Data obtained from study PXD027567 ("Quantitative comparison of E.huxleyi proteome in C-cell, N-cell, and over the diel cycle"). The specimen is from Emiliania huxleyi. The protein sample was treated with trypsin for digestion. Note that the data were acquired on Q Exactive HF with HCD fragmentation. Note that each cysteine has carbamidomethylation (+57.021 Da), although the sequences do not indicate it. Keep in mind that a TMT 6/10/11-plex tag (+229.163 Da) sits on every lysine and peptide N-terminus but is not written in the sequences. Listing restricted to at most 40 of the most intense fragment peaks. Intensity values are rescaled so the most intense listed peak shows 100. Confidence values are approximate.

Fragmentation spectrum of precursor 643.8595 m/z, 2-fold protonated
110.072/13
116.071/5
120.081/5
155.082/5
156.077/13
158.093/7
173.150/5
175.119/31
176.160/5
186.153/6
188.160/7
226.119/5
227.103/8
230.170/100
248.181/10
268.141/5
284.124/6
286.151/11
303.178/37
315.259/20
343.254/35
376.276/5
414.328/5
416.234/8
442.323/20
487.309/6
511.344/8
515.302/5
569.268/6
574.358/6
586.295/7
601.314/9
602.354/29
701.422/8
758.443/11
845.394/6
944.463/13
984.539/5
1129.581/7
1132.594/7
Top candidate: LVCVGPEQR
Probability correct: 99%
Lower-ranked matches: n/a
PTMs: only the fixed ones; Monoisotopic mass: 1285.7015 Da; Mass error: +2.3 ppm; Cleavages seen: 7 of 8; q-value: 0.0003; Precursor neutral mass: 1285.704 Da; Order taken from the database: P6-E7
Fragment ions: 230.170 [tag ion]; 303.178 [y2]; 343.254 [b1]; 175.119 [y1]; 602.354 [b3]; 315.259 [a1]; 442.323 [b2]; 944.463 [y8]; 758.443 [b5]; 286.151 [y2-NH3]; 227.103 [internal-PE]; 701.422 [b4]; 158.093 [y1-NH3]; 586.295 [y5]; 574.358 [a3]; 569.268 [y5-NH3]; 284.124 [internal-GPE]; 845.394 [y7]; 414.328 [a2]; 984.539 [b7]; 155.082 [internal-GP]